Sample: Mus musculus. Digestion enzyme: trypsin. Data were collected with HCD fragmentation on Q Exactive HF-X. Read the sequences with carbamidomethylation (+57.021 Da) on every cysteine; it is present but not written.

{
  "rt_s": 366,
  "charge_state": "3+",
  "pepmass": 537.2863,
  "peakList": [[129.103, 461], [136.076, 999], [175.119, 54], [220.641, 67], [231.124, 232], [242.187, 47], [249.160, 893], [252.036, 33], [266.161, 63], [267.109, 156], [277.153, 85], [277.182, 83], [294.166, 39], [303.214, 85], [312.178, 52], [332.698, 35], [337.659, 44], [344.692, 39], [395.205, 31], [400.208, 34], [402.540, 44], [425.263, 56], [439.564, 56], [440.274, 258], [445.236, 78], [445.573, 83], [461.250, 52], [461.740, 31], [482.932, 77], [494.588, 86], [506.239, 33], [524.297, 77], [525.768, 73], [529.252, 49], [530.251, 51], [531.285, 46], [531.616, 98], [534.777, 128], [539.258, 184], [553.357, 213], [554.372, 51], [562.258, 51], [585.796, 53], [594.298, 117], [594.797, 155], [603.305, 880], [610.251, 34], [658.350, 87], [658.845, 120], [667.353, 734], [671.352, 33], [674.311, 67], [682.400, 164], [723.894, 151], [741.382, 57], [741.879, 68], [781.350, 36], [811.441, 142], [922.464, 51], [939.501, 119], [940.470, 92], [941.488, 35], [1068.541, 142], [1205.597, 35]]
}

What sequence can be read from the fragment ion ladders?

With a charge of 3+, the precursor at m/z 537.2863 amounts to 1608.837 Da as a neutral molecule.

For the y series, read from the C-terminus and start from water plus a proton (19.018):
y2 303.214: +284.196 = a gap consistent with K + R
y3 440.274: +137.060 = H
y4 553.357: +113.083 = L/I
y5 682.400: +129.043 = E
y6 811.441: +129.041 = E
y7 939.501: +128.060 = Q
y8 1068.541: +129.040 = E
y9 1205.597: +137.056 = H
The whole peptide (MH+) lies 404.25 above the last y ion, matching residues not identified by this step

For the b series, read from the N-terminus and start from a proton (1.007):
b2 277.153: +276.146 = a gap consistent with L/I + Y
b? 671.352: +394.199 = residues not identified by this step

From b 277.153, y 1205.597 and the neutral mass: 128.10 = K

Reading, N- to C-terminus: [gap 276.146]KHEQEELH[gap 284.196] (unresolved stretches are given as masses). Read L as L or I.

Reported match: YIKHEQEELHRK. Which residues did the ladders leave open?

276.146 Da is YI, whose residues add up to 276.147.
284.196 Da is RK, whose residues add up to 284.196.
Its calculated mass is 1608.837 Da, and the precursor gives 1608.837.

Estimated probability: 99%
Labelled peaks: y2 at 303.214; y3 at 440.274; y3++ at 220.641; y4 at 553.357; y4++ at 277.182; y5 at 682.400; y6 at 811.441; y7 at 939.501; y8 at 1068.541; y8++ at 534.777; y9 at 1205.597; y9++ at 603.305; y9+++ at 402.540; y10++ at 667.353; y10+++ at 445.236; y11++ at 723.894; y11+++ at 482.932; b2 at 277.153; b5 at 671.352; b6++ at 400.208; b8++ at 529.252; b9++ at 585.796; y1-H2O at 129.103; y5-H2O++ at 332.698; y7-H2O++ at 461.250; y7-NH3++ at 461.740; y8-H2O++ at 525.768; y9-H2O++ at 594.298; y9-NH3++ at 594.797; y10-H2O++ at 658.350; y10-NH3++ at 658.845; b4-H2O at 524.297; a2 at 249.160; precursor-H2O+++ at 531.285; precursor-NH3+++ at 531.616; internal-IK at 242.187; internal-KH at 266.161; internal-HE at 267.109; internal-HR at 294.166; internal-KHE at 395.205; immonium Y at 136.076; y10+++ isotope at 445.573